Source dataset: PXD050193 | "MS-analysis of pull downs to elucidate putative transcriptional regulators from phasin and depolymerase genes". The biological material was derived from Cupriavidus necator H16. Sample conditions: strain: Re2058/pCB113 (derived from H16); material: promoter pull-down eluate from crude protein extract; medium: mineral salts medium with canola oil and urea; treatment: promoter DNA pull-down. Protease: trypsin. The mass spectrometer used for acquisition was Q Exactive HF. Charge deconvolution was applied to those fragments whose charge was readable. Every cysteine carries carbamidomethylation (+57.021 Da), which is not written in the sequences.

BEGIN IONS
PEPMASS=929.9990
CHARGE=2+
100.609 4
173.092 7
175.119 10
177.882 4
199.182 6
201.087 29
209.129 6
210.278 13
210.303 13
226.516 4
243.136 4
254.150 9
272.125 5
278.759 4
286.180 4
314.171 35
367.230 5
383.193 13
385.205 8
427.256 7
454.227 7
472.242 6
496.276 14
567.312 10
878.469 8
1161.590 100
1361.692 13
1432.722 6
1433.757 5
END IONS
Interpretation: AEIIASIPADQEIGLYR - 0.90
Observed mass: 1857.983 Da
Peak assignments:
- 1161.590: y10
- 314.171: b3
- 201.087: b2
- 1361.692: y12
- 567.312: b6-H2O
- 175.119: y1
- 878.469: y7
- 427.256: b4
- 173.092: a2
- 1432.722: y13
- 286.180: a3
- 243.136: EI internal